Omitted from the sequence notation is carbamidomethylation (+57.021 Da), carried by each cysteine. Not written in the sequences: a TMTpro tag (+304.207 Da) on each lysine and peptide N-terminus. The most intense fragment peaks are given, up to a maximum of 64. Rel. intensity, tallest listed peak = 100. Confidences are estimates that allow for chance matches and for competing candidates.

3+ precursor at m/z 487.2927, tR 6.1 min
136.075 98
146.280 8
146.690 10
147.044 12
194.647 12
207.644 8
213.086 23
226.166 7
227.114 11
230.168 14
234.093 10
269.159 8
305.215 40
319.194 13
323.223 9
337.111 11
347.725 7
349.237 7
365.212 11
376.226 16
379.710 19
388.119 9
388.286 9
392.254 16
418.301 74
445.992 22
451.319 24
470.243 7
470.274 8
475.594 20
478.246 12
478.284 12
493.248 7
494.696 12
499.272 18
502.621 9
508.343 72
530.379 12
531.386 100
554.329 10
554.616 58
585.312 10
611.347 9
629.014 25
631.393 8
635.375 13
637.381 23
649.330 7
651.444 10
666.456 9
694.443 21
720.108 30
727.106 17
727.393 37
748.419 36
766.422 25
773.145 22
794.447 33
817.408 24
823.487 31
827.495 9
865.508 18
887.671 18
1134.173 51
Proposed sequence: LLYEEGK - 99%
Molecular formula: C55[13C]14H112N10[15N]4O19
Calculated mass: 1458.8579 Da
Error: -1.1 ppm
Share of listed intensity explained: 42%
Bond coverage: 6 of 6
Source protein: Voltage-dependent calcium channel subunit alpha-2/delta-3 (CACNA2D3, Q8IZS8)
Position in protein: 541-547
Observed mass: 1458.856 Da
Order not fixed by the main ion series: none
Peak annotations:
136.075 98 (Imm-Y)
146.280 8 (unknown)
146.690 10 (unknown)
147.044 12 (unknown)
194.647 12 (unknown)
207.644 8 (unknown)
213.086 23 (unknown)
226.166 7 (y1++)
227.114 11 (unknown)
230.168 14 (unknown)
234.093 10 (unknown)
269.159 8 (unknown)
305.215 40 (tag ion)
319.194 13 (y3++)
323.223 9 (unknown)
337.111 11 (unknown)
347.725 7 (unknown)
349.237 7 (unknown)
365.212 11 (unknown)
376.226 16 (unknown)
379.710 19 (unknown)
388.119 9 (unknown)
388.286 9 (unknown)
392.254 16 (unknown)
418.301 74 (b1+)
445.992 22 (unknown)
451.319 24 (y1+)
470.243 7 (unknown)
470.274 8 (unknown)
475.594 20 (unknown)
478.246 12 (unknown)
478.284 12 (unknown)
493.248 7 (unknown)
494.696 12 (unknown)
499.272 18 (unknown)
502.621 9 (unknown)
508.343 72 (y2+)
530.379 12 (unknown)
531.386 100 (b2+)
554.329 10 (unknown)
554.616 58 (unknown)
585.312 10 (unknown)
611.347 9 (unknown)
629.014 25 (unknown)
631.393 8 (unknown)
635.375 13 (unknown)
637.381 23 (y3+)
649.330 7 (unknown)
651.444 10 (unknown)
666.456 9 (a3+)
694.443 21 (b3+)
720.108 30 (unknown)
727.106 17 (unknown)
727.393 37 (unknown)
748.419 36 (y4-H2O+)
766.422 25 (y4+)
773.145 22 (unknown)
794.447 33 (unknown)
817.408 24 (unknown)
823.487 31 (b4+)
827.495 9 (unknown)
865.508 18 (unknown)
887.671 18 (unknown)
1134.173 51 (unknown)

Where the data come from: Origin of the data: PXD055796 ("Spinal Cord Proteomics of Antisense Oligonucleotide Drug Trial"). The sample is from Homo sapiens. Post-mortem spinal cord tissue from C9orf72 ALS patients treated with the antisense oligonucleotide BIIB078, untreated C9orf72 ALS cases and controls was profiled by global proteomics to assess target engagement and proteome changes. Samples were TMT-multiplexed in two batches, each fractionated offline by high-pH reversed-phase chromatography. Sample conditions: run type: fraction series; material: spinal cord tissue; extract: high-pH reversed-phase peptide fraction; fraction: 87. Digestion enzyme: trypsin. The measurements used Orbitrap Astral as the mass spectrometer and HCD for fragmentation.